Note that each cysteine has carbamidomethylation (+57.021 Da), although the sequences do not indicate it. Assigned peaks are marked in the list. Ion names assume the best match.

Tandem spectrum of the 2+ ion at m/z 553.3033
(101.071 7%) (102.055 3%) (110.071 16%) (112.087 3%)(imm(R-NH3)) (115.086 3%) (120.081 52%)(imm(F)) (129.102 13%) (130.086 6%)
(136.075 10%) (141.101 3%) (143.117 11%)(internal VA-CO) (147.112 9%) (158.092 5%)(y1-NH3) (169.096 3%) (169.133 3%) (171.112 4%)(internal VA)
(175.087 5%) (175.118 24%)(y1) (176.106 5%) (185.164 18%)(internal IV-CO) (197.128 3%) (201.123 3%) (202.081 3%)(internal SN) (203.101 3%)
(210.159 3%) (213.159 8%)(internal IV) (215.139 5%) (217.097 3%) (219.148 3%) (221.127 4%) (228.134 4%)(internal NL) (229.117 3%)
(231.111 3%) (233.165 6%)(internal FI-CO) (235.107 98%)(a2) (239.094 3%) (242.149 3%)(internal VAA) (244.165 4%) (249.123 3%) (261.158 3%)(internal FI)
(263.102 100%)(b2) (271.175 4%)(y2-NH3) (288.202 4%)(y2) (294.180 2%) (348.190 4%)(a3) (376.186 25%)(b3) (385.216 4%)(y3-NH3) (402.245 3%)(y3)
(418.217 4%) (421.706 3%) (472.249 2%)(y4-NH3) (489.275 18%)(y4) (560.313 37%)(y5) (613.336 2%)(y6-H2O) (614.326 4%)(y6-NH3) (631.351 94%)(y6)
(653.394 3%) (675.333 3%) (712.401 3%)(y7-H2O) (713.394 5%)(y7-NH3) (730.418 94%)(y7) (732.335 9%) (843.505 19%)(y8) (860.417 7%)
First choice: DFIVAASNLR (very strong)
Theoretical neutral mass: 1104.5928 Da | Matched intensity: 81% | Protein's organism: Homo sapiens

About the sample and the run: The sample material stems from Homo sapiens. Experimental condition: run type: fraction series; strain: MHCC97H; material: cells; health: hepatocellular carcinoma; method: Q Exactive, data-dependent LC-MS/MS. Fragmentation by HCD.